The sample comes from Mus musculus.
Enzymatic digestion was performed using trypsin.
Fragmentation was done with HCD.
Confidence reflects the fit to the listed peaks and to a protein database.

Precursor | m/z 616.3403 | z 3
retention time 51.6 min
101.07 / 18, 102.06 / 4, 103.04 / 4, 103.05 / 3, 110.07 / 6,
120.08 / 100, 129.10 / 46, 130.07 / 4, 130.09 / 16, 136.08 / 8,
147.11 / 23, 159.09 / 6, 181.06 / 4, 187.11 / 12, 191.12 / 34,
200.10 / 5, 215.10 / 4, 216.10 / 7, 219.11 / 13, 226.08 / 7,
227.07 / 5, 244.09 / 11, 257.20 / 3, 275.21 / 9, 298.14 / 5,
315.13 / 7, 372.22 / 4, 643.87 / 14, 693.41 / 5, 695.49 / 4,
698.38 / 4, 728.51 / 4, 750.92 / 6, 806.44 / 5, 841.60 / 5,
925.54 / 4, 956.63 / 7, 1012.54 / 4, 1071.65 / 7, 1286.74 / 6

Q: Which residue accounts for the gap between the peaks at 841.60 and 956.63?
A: Spacing 115.03 -> aspartate (D), residue mass 115.03.

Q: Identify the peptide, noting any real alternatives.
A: FAQDVSQDDLIRAIKK - firm

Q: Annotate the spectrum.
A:
| m/z | ion |
|---|---|
| 101.07 | imm Q |
| 120.08 | imm F |
| 129.10 | y1-18 |
| 130.09 | y1-17 |
| 147.11 | y1 |
| 187.11 | internal VS |
| 191.12 | a2 |
| 200.10 | internal AQ |
| 215.10 | internal DV |
| 216.10 | internal SQ |
| 219.11 | b2 |
| 244.09 | internal QD |
| 257.20 | y2-18 |
| 275.21 | y2 |
| 315.13 | internal AQD |
| 643.87 | y11^2 |
| 693.41 | y12^2 |
| 728.51 | y6 |
| 750.92 | y13^2 |
| 806.44 | y14-17^2 |
| 841.60 | y7 |
| 956.63 | y8 |
| 1071.65 | y9 |
| 1286.74 | y11 |

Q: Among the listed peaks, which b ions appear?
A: b2.

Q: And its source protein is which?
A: Vacuolar-sorting protein SNF8 (Snf8, Q9CZ28), residues 135 to 150.